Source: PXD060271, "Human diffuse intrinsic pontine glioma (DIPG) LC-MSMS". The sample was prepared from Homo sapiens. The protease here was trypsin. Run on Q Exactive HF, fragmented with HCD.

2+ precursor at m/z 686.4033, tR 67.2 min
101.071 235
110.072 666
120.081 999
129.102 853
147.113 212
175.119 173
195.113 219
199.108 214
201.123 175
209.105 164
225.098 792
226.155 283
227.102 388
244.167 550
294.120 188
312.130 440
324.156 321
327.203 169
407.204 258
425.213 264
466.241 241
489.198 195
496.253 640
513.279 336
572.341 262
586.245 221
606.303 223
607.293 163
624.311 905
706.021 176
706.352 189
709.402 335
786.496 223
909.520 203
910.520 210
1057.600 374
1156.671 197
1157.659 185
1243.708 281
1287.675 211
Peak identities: y1 +R 175.12; y7 786.50; y10 +GDV 1057.60; y11 +V 1156.67; y12 +S 1243.71; b2-NH3 199.11; immonium Q 101.07
Likeliest peptide: KSVGDVALSQIVR
Chance of being right: 90%
PTMs: none; Elemental formula: C59H106N18O19; Theoretical neutral mass: 1370.7882 Da; Mass error: +2.8 ppm; Bond coverage: 5 of 12; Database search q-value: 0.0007; Protein: Activating signal cointegrator 1 complex subunit 3 (ASCC3, Q8N3C0); Taxon: Homo sapiens